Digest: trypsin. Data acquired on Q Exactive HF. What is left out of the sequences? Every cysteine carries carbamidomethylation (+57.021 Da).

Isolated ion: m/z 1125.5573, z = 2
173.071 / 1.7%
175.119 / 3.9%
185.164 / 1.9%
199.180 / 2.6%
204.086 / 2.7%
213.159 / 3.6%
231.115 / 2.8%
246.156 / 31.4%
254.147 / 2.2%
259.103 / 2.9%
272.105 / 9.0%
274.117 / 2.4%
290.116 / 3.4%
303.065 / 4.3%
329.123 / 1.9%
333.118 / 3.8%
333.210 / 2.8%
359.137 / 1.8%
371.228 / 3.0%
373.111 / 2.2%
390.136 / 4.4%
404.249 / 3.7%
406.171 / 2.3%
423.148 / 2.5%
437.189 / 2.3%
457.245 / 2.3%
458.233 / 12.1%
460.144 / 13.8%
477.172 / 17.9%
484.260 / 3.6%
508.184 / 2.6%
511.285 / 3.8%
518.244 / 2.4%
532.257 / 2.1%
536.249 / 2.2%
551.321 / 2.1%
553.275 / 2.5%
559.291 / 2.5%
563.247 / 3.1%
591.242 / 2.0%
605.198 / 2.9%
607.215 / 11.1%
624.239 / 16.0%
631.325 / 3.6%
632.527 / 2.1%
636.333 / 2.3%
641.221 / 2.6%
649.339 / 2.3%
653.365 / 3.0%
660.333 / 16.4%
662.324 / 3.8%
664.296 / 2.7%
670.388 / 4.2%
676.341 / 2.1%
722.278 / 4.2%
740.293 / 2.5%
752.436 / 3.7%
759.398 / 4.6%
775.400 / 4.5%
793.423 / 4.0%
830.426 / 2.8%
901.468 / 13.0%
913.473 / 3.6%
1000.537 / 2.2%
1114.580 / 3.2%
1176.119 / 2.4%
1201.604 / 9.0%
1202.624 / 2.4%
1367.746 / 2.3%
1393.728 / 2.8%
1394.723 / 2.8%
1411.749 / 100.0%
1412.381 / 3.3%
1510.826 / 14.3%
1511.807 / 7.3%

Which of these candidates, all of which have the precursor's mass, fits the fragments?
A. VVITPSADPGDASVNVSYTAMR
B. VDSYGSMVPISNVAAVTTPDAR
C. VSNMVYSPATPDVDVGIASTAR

Option B. Looking at matched b and y ions, we get 1 for A, 14 for B and 2 for C.

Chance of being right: 0.99
Identified fragments:
175.119 y1
231.115 int. MV
246.156 y2
423.148 int. DSYG
458.233 y4
511.285 int. PISNV
559.291 y5
591.242 b6-H2O
649.339 y13-NH3^2
660.333 y6
722.278 b7-H2O
740.293 b7
759.398 y7
830.426 y8
901.468 y9
1000.537 y10
1114.580 y11
1201.604 y12
1393.728 y14-H2O
1394.723 y14-NH3
1411.749 y14
1510.826 y15